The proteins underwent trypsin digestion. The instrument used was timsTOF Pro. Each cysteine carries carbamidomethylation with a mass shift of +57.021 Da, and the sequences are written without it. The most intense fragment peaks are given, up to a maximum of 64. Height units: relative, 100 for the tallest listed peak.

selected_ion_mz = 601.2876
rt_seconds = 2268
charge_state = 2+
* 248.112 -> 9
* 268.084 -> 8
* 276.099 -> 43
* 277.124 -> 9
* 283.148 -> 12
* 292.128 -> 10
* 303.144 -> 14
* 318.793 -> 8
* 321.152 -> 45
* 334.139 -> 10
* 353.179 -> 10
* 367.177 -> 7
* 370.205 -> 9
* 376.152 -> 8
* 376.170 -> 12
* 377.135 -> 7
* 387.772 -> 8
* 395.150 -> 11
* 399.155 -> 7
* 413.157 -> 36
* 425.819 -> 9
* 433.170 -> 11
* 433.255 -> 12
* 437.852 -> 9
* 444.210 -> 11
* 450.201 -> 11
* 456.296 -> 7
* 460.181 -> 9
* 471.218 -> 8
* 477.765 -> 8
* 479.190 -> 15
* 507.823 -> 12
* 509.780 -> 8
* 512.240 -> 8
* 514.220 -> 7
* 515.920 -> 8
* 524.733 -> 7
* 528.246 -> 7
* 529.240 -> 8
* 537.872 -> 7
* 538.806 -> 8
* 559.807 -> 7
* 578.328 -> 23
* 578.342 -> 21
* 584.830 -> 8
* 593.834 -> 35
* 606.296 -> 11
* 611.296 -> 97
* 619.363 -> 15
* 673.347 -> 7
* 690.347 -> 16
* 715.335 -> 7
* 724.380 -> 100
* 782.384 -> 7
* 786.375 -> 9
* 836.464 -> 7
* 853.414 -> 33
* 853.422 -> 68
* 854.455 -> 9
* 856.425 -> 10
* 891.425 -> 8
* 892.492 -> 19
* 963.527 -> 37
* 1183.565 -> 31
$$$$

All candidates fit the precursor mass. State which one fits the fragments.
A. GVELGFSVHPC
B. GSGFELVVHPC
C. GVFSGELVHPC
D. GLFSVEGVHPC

B - GSGFELVVHPC.

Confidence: 99%
Fragment ions:
m/z 276.099: y2 +PC
m/z 413.157: y3 +H
m/z 611.296: y5 +VV
m/z 724.380: y6 +L
m/z 853.422: y7 +E
m/z 690.347: b7
m/z 395.150: y3-H2O
m/z 460.181: b5-H2O
m/z 292.128: SGF internal
m/z 334.139: GFE internal
m/z 433.255: VVHP internal